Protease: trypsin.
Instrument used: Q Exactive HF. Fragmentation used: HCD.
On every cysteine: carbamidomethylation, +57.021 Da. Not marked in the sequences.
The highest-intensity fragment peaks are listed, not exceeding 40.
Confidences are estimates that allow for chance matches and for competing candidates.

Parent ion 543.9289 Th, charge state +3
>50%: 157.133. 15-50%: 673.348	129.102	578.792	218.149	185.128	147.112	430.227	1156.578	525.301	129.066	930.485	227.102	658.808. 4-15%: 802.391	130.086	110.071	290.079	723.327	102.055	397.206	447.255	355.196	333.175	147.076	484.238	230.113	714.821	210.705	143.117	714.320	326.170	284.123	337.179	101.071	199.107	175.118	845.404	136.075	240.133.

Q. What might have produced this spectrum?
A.
- AIECPEKEPETQAK - 99%

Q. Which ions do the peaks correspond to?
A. 101.07 Q immonium, 102.06 E immonium, 129.10 y1-H2O, 130.09 y1-NH3, 147.11 y1, 157.13 a2, 185.13 b2, 199.11 internal PE-CO, 218.15 y2, 227.10 internal PE, 230.11 internal TQ, 290.08 internal EC, 337.18 y6++, 355.20 internal PEK, 430.23 y4-NH3, 447.26 y4, 484.24 internal PEKE, 578.79 y10++, 658.81 y11++, 673.35 y6, 714.32 y12-H2O++, 714.82 y12-NH3++, 723.33 y12++, 802.39 y7, 930.49 y8, 1156.58 y10

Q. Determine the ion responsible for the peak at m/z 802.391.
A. m/z 802.391 is due to y7, that is, the last 7 residues (EPETQAK), charge 1+.

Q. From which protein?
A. Switch-associated protein 70-like (LOC116303334, A0A6P8IQN5, Actinia tenebrosa), residues 745 to 758.

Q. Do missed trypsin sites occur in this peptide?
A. Missed sites: 1, after K7.